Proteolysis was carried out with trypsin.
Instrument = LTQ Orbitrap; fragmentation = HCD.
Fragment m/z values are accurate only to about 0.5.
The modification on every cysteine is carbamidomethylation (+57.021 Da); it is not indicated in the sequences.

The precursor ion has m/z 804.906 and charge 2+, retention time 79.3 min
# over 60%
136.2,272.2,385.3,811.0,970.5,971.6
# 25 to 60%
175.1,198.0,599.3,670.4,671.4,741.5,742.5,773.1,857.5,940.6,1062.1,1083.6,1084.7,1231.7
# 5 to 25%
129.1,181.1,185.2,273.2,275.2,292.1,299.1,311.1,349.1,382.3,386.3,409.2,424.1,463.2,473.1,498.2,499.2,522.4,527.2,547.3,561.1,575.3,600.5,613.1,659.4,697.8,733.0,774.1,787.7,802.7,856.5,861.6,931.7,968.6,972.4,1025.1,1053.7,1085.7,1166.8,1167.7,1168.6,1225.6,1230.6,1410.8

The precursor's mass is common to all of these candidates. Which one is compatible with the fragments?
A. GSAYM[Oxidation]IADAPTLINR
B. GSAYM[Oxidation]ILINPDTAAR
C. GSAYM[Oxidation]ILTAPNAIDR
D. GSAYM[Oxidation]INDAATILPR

Pick D, GSAYM[Oxidation]INDAATILPR. b and y ions matched: 6 for A, 7 for B, 7 for C and 13 for D.

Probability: 0.99
Explained peaks: 970.5 y9; 272.2 y2; 136.2 immonium Y; 385.3 y3; 1083.6 y10; 670.4 y6; 741.5 y7; 599.3 y5; 175.1 y1; 198.0 b3-H2O; 856.5 y8; 1230.6 y11; 498.2 a5 or y4; 386.3 y3 isotope; 733.0 y13^2